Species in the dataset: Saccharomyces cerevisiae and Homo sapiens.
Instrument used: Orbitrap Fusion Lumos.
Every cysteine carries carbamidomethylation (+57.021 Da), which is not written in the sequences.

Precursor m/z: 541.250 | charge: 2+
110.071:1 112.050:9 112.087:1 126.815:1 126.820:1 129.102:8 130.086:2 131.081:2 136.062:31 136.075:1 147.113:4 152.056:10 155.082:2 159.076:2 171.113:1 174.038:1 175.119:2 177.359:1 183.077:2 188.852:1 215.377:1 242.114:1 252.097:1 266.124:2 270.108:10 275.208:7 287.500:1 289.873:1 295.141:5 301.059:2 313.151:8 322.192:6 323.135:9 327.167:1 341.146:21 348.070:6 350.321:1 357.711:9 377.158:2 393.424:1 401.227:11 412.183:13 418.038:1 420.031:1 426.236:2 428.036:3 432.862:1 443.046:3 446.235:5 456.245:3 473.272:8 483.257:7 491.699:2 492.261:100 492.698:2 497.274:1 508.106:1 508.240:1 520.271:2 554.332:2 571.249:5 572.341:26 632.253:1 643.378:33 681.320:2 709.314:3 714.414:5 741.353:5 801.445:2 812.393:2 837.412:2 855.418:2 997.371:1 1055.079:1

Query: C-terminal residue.
Residue: lysine (K).

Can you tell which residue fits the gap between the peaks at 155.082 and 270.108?
The residue mass of aspartate (D) is 115.027, which matches the gap of 115.026.

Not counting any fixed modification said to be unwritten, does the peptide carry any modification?
Yes (phosphorylation on T6).

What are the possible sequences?
PGDEIT[Phospho]NKK (99%)

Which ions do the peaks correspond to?
147.113  y1+ +K
275.208  y2+ +K
812.393  y6+
155.082  b2+ +PG
270.108  b3+ +D
129.102  y1-H2O+
130.086  y1-NH3+
714.414  y6-H3PO4+
357.711  y6-H3PO4++
252.097  b3-H2O+
709.314  b7-H3PO4+
837.412  b8-H3PO4+
242.114  a3+
492.261  parent-H3PO4++

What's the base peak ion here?
m/z 492.261 is labelled parent-H3PO4++, which refers to the whole peptide after loss of phosphoric acid.